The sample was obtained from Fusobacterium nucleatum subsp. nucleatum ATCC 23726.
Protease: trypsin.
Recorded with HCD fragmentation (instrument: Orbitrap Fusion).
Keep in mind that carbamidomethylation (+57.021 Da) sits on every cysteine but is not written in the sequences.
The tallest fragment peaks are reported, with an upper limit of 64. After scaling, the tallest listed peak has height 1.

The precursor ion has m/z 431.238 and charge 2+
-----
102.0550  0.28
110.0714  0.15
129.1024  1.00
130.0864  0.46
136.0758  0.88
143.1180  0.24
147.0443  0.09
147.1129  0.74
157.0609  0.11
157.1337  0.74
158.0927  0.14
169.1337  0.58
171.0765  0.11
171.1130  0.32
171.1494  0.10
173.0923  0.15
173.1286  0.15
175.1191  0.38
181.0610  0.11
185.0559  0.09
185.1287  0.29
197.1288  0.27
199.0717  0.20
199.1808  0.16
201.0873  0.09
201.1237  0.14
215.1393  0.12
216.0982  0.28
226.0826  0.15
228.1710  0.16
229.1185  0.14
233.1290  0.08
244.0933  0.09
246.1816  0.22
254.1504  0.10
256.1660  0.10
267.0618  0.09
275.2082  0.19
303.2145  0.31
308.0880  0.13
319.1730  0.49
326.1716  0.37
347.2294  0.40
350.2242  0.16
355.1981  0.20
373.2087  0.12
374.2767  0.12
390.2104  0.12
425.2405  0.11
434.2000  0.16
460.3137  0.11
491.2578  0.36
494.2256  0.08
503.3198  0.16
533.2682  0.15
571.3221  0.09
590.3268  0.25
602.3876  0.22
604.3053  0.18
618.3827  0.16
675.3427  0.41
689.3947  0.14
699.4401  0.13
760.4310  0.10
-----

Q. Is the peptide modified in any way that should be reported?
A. No, there is none to report.

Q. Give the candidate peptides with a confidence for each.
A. NEGTITVK
Match confidence: 0.98

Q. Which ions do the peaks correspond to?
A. 147.1129 -> y(1) +K, 246.1816 -> y(2) +V, 347.2294 -> y(3) +T, 460.3137 -> y(4) +I, 618.3827 -> y(6) +GT, 244.0933 -> b(2) +NE, 129.1024 -> y(1)-H2O, 130.0864 -> y(1)-NH3, 228.1710 -> y(2)-H2O, 226.0826 -> b(2)-H2O, 216.0982 -> a(2), 102.0550 -> Imm-E
Further peaks fit a co-eluting peptide: YPVEVKK/2 at m/z 431.76, with 275.2082 -> y(2), 374.2767 -> y(3), 503.3198 -> y(4), 602.3876 -> y(5), 699.4401 -> y(6)